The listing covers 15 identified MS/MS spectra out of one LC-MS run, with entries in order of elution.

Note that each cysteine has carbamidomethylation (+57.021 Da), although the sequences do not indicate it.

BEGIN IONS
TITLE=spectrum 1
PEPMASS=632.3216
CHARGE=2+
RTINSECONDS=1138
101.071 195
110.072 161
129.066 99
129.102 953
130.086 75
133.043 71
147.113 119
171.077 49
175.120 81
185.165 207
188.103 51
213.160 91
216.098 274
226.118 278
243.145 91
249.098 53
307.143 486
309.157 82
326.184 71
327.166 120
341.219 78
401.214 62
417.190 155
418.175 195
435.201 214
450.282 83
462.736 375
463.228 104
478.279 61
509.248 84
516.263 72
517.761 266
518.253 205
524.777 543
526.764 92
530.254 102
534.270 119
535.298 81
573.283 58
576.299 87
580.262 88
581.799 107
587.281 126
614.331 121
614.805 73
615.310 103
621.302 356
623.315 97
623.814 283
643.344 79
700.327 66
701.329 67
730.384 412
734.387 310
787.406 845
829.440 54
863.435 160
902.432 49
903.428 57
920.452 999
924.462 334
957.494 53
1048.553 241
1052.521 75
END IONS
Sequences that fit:
* TNKGELSVQCK | 99%
Elemental formula: C51H90N16O19S; Matched intensity: 58%
Annotated peaks: imm Q = 101.071; y1-H2O = 129.102; y1-NH3 = 130.086; imm C(cam) = 133.043; y1 = 147.113; a2 = 188.103; b2 = 216.098; internal NK = 243.145; y2 = 307.143; b3-H2O = 326.184; b3-NH3 = 327.166; b4 = 401.214; y3-H2O = 417.190; y3-NH3 = 418.175; y3 = 435.201; y9-NH3²⁺ = 516.263; y9²⁺ = 524.777; b5 = 530.254; y4 = 534.270; y10-NH3²⁺ = 573.283; y10²⁺ = 581.799; y5 = 621.302; precursor-H2O²⁺ = 623.315; precursor-NH3²⁺ = 623.814; b6 = 643.344; y6 = 734.387; b8 = 829.440; y7 = 863.435; y8-H2O = 902.432; y8-NH3 = 903.428; y8 = 920.452; b9 = 957.494; y9 = 1048.553
Likely also present: LVQHGPAVSSNR, charge 2, m/z 632.84; its peaks: y1 = 175.120; b2 = 213.160; b3 = 341.219; y4 = 463.228; b4 = 478.279; b5 = 535.298; y7 = 730.384; y8 = 787.406; y9 = 924.462; y10 = 1052.521

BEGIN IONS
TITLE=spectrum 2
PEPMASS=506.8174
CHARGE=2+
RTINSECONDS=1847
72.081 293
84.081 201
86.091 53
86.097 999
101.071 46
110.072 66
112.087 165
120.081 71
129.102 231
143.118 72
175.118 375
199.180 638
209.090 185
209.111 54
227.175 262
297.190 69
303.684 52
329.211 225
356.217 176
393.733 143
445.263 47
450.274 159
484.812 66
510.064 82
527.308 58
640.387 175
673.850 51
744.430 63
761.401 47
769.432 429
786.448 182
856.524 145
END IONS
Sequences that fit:
* LIELVNRR | 95%
Elemental formula: C44H81N15O12; Matched intensity: 70%
Annotated peaks: imm V = 72.081; imm L/I = 86.097; imm R-NH3 = 112.087; y1 = 175.118; a2 = 199.180; b2 = 227.175; y5²⁺ = 329.211; b3 = 356.217; y6²⁺ = 393.733; y3 = 445.263; y7²⁺ = 450.274; y4-NH3 = 527.308; y5-NH3 = 640.387; y6-NH3 = 769.432

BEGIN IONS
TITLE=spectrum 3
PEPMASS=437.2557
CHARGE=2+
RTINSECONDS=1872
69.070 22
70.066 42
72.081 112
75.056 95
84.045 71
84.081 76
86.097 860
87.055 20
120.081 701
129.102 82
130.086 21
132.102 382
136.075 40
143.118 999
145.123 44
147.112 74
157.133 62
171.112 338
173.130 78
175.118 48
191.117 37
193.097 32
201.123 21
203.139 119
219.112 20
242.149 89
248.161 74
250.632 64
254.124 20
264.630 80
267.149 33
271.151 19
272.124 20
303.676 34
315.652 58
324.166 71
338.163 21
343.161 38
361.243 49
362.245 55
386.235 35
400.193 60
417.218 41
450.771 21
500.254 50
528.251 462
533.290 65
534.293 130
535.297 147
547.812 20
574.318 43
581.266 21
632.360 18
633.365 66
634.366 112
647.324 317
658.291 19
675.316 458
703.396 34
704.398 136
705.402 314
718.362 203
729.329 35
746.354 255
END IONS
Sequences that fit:
* GIAVGDLTK | 99%
Elemental formula: C38H68N10O13; Matched intensity: 36%
Annotated peaks: imm V = 72.081; imm K-NH3 = 84.081; imm L/I = 86.097; y1-H2O = 129.102; y1-NH3 = 130.086; a2 = 143.118; y1 = 147.112; b2 = 171.112; b3 = 242.149; y2 = 248.161; y5²⁺ = 267.149; internal VGD = 272.124; internal AVGD = 343.161; y3 = 361.243; y5 = 533.290; y6 = 632.360; y7 = 703.396

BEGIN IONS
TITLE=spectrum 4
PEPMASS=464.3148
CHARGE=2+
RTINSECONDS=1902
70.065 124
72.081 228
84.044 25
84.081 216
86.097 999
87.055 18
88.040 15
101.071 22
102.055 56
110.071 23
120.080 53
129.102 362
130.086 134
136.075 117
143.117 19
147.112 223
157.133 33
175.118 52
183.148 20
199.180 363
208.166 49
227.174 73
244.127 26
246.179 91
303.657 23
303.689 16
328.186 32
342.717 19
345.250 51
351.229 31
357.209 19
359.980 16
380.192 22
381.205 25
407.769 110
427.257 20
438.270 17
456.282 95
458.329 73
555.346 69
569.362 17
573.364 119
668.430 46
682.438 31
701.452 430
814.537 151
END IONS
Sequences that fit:
* ILKDIVVK | 99%
Elemental formula: C44H82N10O11; Matched intensity: 83%
Annotated peaks: imm V = 72.081; imm K-NH3 = 84.081; imm L/I = 86.097; imm D = 88.040; y1-H2O = 129.102; y1-NH3 = 130.086; y1 = 147.112; a2 = 199.180; b2 = 227.174; internal KD = 244.127; y2 = 246.179; internal DIV = 328.186; y6-NH3²⁺ = 342.717; y3 = 345.250; y6²⁺ = 351.229; internal LKD = 357.209; y7²⁺ = 407.769; internal KDIV = 456.282; y4 = 458.329; y5-H2O = 555.346; y5 = 573.364; b6 = 682.438; y6 = 701.452; y7 = 814.537

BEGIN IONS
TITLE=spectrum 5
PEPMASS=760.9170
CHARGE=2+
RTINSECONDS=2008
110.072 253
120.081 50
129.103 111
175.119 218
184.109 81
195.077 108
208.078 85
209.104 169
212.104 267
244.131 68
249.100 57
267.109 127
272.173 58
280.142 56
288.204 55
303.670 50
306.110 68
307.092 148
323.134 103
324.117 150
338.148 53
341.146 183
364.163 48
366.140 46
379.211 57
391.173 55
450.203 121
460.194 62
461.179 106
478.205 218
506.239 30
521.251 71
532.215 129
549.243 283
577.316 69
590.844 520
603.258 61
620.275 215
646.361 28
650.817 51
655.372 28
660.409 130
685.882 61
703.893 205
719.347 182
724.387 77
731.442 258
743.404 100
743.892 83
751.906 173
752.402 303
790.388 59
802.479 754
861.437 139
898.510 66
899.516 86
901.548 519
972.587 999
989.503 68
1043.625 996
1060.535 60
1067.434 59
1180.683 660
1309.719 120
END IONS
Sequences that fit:
* NPEHAAVAATTGILR | 99%
Elemental formula: C65H109N21O21; Matched intensity: 84%
Annotated peaks: imm H = 110.072; y1 = 175.119; a2 = 184.109; b2-NH3 = 195.077; internal HA = 209.104; b2 = 212.104; internal AAT = 244.131; internal EH-H2O = 249.100; internal EH = 267.109; internal HAA = 280.142; y2 = 288.204; b3-H2O = 323.134; b3-NH3 = 324.117; internal EHA = 338.148; b3 = 341.146; internal PEH = 364.163; internal HAAV = 379.211; b4-H2O = 460.194; b4-NH3 = 461.179; b4 = 478.205; internal PEHAA = 506.239; a5 = 521.251; b5-NH3 = 532.215; b5 = 549.243; y12²⁺ = 590.844; b6-NH3 = 603.258; b6 = 620.275; y13-H2O²⁺ = 646.361; y13²⁺ = 655.372; y6 = 660.409; y14²⁺ = 703.893; b7 = 719.347; y7 = 731.442; precursor-H2O²⁺ = 751.906; precursor-NH3²⁺ = 752.402; b8 = 790.388; y8 = 802.479; y9 = 901.548; y10 = 972.587; y11 = 1043.625; y12 = 1180.683; y13 = 1309.719

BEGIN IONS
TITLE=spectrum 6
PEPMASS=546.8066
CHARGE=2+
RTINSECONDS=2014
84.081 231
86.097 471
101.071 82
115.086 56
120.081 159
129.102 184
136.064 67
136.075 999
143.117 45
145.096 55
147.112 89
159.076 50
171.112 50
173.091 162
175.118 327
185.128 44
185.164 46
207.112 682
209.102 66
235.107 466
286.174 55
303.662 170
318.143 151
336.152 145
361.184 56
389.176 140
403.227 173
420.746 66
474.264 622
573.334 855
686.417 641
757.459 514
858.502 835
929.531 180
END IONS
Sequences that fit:
* YATALVAVER | 99%
Elemental formula: C49H81N13O15; Matched intensity: 86%
Annotated peaks: imm L/I = 86.097; imm Y = 136.075; internal VA-CO = 143.117; internal AT-CO = 145.096; internal VA = 171.112; internal AT = 173.091; y1 = 175.118; internal AL = 185.128; a2 = 207.112; b2 = 235.107; internal TAL = 286.174; b3-H2O = 318.143; b3 = 336.152; b4-H2O = 389.176; y3 = 403.227; y8-H2O²⁺ = 420.746; y4 = 474.264; y5 = 573.334; y6 = 686.417; y7 = 757.459; y8 = 858.502; y9 = 929.531

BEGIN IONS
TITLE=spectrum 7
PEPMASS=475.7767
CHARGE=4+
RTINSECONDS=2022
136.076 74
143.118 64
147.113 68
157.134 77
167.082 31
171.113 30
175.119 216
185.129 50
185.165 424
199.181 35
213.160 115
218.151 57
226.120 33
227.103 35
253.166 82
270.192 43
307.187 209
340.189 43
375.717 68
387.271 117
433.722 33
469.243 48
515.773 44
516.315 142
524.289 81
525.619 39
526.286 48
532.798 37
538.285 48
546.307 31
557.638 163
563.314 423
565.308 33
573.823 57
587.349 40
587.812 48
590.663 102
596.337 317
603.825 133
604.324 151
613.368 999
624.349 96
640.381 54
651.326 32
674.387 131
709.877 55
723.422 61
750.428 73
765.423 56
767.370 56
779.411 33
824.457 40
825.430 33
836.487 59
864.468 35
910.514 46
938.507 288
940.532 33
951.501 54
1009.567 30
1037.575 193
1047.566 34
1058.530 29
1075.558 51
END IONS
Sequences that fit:
* IVLRPQEISNHPELVR | 99%
Elemental formula: C84H142N26O24; Matched intensity: 56%
Annotated peaks: y1 = 175.119; a2 = 185.165; b2 = 213.160; internal PQ = 226.120; internal PE = 227.103; internal LR = 270.192; y5²⁺ = 307.187; internal PEL = 340.189; y6²⁺ = 375.717; y3 = 387.271; y4 = 516.315; y9-NH3²⁺ = 524.289; y13³⁺ = 525.619; y9²⁺ = 532.798; y14³⁺ = 563.314; y15³⁺ = 596.337; y5 = 613.368; y12²⁺ = 709.877; y6 = 750.428; y13-NH3²⁺ = 779.411; y7 = 864.468; y8 = 951.501; y9-NH3 = 1047.566

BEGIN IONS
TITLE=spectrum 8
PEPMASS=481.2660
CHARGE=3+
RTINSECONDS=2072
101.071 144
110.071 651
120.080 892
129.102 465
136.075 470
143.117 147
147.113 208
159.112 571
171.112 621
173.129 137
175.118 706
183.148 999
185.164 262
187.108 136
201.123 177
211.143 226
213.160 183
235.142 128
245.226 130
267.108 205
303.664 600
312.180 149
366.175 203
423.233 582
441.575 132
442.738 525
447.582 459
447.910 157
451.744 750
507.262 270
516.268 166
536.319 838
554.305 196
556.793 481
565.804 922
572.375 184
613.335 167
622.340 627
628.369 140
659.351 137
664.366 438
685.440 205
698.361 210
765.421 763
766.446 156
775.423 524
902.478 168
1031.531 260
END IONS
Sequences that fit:
* TPIVEHTQLFTR | 99%
Elemental formula: C65H104N18O19; Matched intensity: 71%
Annotated peaks: imm Q = 101.071; imm H = 110.071; imm F = 120.080; a2 = 171.112; y1 = 175.118; internal PI-CO = 183.148; internal IV-CO = 185.164; internal PI = 211.143; internal IV = 213.160; internal EH = 267.108; internal VEH = 366.175; y3 = 423.233; y7-H2O²⁺ = 442.738; y11³⁺ = 447.582; y7²⁺ = 451.744; y8-H2O²⁺ = 507.262; y8²⁺ = 516.268; y4 = 536.319; y9-H2O²⁺ = 556.793; y9²⁺ = 565.804; y10-H2O²⁺ = 613.335; y10²⁺ = 622.340; b6-H2O = 659.351; y5 = 664.366; y6 = 765.421; y7 = 902.478; y8 = 1031.531

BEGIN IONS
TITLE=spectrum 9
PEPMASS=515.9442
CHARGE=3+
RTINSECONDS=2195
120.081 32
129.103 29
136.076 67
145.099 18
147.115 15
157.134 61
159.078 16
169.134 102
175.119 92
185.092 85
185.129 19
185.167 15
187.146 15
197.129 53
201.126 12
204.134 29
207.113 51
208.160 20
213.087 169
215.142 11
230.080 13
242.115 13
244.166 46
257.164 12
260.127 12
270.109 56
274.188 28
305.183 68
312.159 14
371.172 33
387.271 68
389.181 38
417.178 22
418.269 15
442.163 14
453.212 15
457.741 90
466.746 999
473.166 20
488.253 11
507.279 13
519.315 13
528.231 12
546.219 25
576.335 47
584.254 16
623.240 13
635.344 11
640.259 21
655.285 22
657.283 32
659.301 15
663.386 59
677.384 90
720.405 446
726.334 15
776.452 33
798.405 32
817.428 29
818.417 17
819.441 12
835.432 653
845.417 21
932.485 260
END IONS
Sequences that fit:
* ALDNNELVTGTITGK | 90%
Elemental formula: C65H112N18O25; Matched intensity: 11%
Annotated peaks: y1-H2O = 129.103; y1 = 147.115; a2 = 157.134; b2 = 185.129; y4-NH3²⁺ = 201.126; y2 = 204.134; y3 = 305.183; y4 = 418.269; y5 = 519.315; y6 = 576.335; b6-NH3 = 640.259; b6 = 657.283; y7 = 677.384; y8 = 776.452
Likely also present: VPDGFEIVR, charge 2, m/z 516.28; its peaks: y1 = 175.119; b2 = 197.129; y2 = 274.188; b3 = 312.159; y3 = 387.271; y5 = 663.386; y6 = 720.405; y7 = 835.432; y8 = 932.485

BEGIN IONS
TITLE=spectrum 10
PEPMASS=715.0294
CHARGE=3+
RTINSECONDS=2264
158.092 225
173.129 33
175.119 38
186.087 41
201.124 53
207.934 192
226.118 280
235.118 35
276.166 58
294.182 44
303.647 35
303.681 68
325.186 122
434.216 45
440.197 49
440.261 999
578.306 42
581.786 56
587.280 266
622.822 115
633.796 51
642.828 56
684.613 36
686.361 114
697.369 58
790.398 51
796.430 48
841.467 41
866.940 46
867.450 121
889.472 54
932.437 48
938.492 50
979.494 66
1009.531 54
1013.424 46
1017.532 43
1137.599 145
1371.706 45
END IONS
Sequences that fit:
* NAPQVFDPHGAAAAVAADPAPR | 90%
Elemental formula: C94H143N29O29; Matched intensity: 67%
Annotated peaks: a2 = 158.092; y1 = 175.119; b2 = 186.087; internal PQ = 226.118; internal PH = 235.118; internal PQV = 325.186; internal PHGAA = 434.216; y4 = 440.261; internal PQVFD = 587.280; y15²⁺ = 686.361; y7 = 697.369; y8 = 796.430; y18²⁺ = 866.940; y10 = 938.492; y20²⁺ = 979.494; y11 = 1009.531; y13 = 1137.599; y15 = 1371.706

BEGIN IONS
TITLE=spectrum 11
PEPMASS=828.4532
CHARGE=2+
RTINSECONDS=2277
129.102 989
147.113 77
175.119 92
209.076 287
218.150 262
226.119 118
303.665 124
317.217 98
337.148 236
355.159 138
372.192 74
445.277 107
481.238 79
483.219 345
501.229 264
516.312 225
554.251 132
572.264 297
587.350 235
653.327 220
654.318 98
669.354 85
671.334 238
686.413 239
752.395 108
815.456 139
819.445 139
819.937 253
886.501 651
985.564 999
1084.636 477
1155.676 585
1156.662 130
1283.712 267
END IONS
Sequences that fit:
* EDKQAVVAEVAAQVAK | 99%
Elemental formula: C71H122N20O25; Matched intensity: 86%
Annotated peaks: y1-H2O = 129.102; y1 = 147.113; y2 = 218.150; y3 = 317.217; b3-H2O = 355.159; y4 = 445.277; b4-H2O = 483.219; b4 = 501.229; y5 = 516.312; b5-H2O = 554.251; b5 = 572.264; y6 = 587.350; b6-H2O = 653.327; b6-NH3 = 654.318; b6 = 671.334; y7 = 686.413; b7-H2O = 752.395; y8 = 815.456; precursor-H2O²⁺ = 819.445; precursor-NH3²⁺ = 819.937; y9 = 886.501; y10 = 985.564; y11 = 1084.636; y12 = 1155.676; y13 = 1283.712

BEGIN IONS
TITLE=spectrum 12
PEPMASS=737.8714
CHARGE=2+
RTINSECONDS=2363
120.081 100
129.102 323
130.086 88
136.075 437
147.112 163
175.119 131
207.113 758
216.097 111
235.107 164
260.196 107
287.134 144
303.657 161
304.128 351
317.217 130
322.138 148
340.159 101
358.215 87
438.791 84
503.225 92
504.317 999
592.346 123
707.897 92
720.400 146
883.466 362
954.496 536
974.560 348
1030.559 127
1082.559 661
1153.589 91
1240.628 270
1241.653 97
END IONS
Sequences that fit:
* AYSAGAAYQFQGLK | 99%
Elemental formula: C68H99N17O20; Matched intensity: 70%
Annotated peaks: imm F = 120.081; y1-H2O = 129.102; y1-NH3 = 130.086; imm Y = 136.075; y1 = 147.112; a2 = 207.113; internal SAG = 216.097; b2 = 235.107; y2 = 260.196; internal SAGA = 287.134; b3-H2O = 304.128; y3 = 317.217; b3 = 322.138; b6-H2O = 503.225; y5 = 592.346; y6 = 720.400; y7 = 883.466; y8 = 954.496; y10 = 1082.559; y11 = 1153.589; y12 = 1240.628

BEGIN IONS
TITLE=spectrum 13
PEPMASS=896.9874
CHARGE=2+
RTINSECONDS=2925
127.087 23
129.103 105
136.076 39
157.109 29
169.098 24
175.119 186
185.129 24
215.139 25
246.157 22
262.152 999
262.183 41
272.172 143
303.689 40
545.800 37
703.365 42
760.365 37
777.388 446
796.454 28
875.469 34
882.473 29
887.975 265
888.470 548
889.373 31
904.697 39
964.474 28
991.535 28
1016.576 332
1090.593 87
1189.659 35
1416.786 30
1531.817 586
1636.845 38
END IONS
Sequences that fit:
* RASSIFDTLVVGVADSR | 99%
Elemental formula: C77H129N23O26; Matched intensity: 84%
Annotated peaks: y1-H2O = 157.109; y1 = 175.119; internal TL = 215.139; y2 = 262.152; b10²⁺ = 545.800; b7-NH3 = 760.365; b7 = 777.388; precursor-H2O²⁺ = 887.975; precursor-NH3²⁺ = 888.470; y10 = 1016.576; b10 = 1090.593; b11 = 1189.659; b14 = 1416.786; b15 = 1531.817; y16 = 1636.845

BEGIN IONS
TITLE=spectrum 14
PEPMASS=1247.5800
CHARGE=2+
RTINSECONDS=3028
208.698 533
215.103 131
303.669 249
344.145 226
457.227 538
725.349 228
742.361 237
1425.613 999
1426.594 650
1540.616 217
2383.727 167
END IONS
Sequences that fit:
* VDELVDGLLDPNASDTDTDGFSAK | 90%
Elemental formula: C105H164N26O44; Matched intensity: 56%
Annotated peaks: b2 = 215.103; b3 = 344.145; b4 = 457.227; y7 = 725.349; y14 = 1425.613; y15 = 1540.616

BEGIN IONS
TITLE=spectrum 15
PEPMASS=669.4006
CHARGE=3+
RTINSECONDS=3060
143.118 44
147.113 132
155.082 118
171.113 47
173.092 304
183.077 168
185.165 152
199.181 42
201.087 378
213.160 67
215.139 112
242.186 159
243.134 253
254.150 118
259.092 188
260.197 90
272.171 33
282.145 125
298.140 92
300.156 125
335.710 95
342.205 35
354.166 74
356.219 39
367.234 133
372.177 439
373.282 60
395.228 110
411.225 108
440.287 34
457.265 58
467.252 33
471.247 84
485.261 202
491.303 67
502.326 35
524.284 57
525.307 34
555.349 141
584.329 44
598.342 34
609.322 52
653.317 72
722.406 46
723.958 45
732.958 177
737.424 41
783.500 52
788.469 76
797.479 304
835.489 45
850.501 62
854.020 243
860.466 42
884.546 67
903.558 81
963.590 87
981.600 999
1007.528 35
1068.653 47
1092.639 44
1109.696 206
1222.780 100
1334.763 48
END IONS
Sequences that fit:
* EAVIEEIIKPTLPAELIK | 99%
Elemental formula: C93H160N20O28; Matched intensity: 85%
Annotated peaks: internal AV-CO = 143.118; y1 = 147.113; internal AV = 171.113; a2 = 173.092; b2-H2O = 183.077; internal VI-CO = 185.165; b2 = 201.087; internal VI = 213.160; internal TL = 215.139; y2-H2O = 242.186; internal IE = 243.134; internal EE = 259.092; y2 = 260.197; b3-H2O = 282.145; internal PAE = 298.140; b3 = 300.156; y6²⁺ = 335.710; internal VIE = 342.205; internal IEE-H2O = 354.166; internal EII = 356.219; internal IEE = 372.177; y3 = 373.282; b4-H2O = 395.228; internal LPAE = 411.225; internal IKPT = 440.287; internal VIEE = 471.247; internal IEEI = 485.261; y9²⁺ = 491.303; y4 = 502.326; y10²⁺ = 555.349; internal PTLPAE = 609.322; b6-H2O = 653.317; y13-H2O²⁺ = 723.958; y13²⁺ = 732.958; y7 = 783.500; y14-H2O²⁺ = 788.469; y14²⁺ = 797.479; y15²⁺ = 854.020; y8 = 884.546; y16²⁺ = 903.558; y9-H2O = 963.590; y9 = 981.600; y10 = 1109.696; y11 = 1222.780

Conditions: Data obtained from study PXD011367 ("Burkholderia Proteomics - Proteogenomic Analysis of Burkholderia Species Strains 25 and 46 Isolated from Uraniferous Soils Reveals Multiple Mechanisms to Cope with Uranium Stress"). The material is from Burkholderia sp. H5.7(2011). Conditions of this sample: strain: SRS-46; genome: SAMN08567954; material: cells; treatment: untreated (no uranium); dose: 0 µM uranium; time: 1 day; medium: 4 M medium with 0.04% yeast extract. Protease: trypsin. Analysis was carried out on Q Exactive.